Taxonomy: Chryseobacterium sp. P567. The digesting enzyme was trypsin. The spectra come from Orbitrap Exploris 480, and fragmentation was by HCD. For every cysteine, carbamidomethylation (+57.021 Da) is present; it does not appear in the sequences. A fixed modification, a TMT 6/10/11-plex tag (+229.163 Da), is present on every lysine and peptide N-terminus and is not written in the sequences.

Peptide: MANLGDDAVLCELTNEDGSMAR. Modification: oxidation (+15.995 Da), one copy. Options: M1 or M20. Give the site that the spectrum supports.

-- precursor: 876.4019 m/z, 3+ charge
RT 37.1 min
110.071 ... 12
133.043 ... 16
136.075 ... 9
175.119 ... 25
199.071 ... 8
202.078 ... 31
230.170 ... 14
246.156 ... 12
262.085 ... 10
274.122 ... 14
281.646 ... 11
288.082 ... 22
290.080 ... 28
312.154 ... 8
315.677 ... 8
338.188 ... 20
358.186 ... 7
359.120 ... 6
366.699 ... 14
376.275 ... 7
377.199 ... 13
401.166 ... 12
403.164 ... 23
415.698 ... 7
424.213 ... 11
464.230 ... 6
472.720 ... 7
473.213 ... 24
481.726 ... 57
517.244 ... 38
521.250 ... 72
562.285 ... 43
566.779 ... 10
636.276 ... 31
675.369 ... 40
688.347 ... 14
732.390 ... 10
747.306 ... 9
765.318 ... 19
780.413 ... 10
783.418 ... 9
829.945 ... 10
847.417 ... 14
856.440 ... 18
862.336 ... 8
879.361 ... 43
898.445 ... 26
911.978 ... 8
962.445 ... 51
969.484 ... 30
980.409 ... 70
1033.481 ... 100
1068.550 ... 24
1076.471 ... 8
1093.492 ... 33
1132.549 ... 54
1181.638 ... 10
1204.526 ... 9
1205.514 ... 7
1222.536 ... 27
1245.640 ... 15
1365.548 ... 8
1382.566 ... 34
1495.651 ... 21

Localized to M1: M[Oxidation]ANLGDDAVLCELTNEDGSMAR. Agreement with y5+ at 521.250, y9+ at 980.409 and b8+ at 1033.481 is found for M1 but not for M20.

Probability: 99%
Peak labels:
C(cam) immonium	133.043
y1+	175.119
tag ion	230.170
y2+	246.156
int CE-CO	262.085
int LC	274.122
int GDD	288.082
int CE	290.080
int NED	359.120
int LGDD	401.166
int LCE	403.164
y4+	464.230
y5+	521.250
b3+	562.285
y6+	636.276
b4+	675.369
b5+	732.390
y7-H2O+	747.306
y7+	765.318
b6-CH4SO+	783.418
b6+	847.417
y8-NH3+	862.336
y8+	879.361
b7-CH4SO+	898.445
b7+	962.445
b8-CH4SO+	969.484
y9+	980.409
b8+	1033.481
b9-CH4SO+	1068.550
y10-NH3+	1076.471
y10+	1093.492
b9+	1132.549
b10-CH4SO+	1181.638
y11-H2O+	1204.526
y11-NH3+	1205.514
y11+	1222.536
b10+	1245.640
y12-NH3+	1365.548
y12+	1382.566
y13+	1495.651